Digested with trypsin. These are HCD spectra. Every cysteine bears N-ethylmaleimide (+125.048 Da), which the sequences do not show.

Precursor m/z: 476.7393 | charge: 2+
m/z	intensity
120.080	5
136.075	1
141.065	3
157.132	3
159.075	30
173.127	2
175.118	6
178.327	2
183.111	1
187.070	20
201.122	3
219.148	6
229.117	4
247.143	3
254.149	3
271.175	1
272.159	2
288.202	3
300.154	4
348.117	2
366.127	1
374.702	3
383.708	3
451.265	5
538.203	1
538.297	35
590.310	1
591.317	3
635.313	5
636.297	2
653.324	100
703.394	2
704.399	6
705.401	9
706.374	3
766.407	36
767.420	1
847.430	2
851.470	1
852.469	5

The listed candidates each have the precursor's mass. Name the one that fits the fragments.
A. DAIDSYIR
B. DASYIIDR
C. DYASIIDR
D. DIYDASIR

A fits best. Matched b and y ion counts: 9 for A, 4 for B, 1 for C and 3 for D.

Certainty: 99%
Marked peaks:
* 653.32 = y(5)
* 766.41 = y(6)
* 538.30 = y(4)
* 159.08 = a(2)
* 187.07 = b(2)
* 175.12 = y(1)
* 635.31 = y(5)-H2O
* 451.27 = y(3)
* 229.12 = internal ID
* 300.15 = b(3)
* 383.71 = y(6)^2
* 201.12 = internal ID-CO
* 288.20 = y(2)
* 374.70 = y(6)-H2O^2
* 272.16 = a(3)
* 348.12 = internal DSY-H2O
* 636.30 = y(5)-NH3
* 366.13 = internal DSY
* 271.18 = y(2)-NH3
* 136.08 = imm Y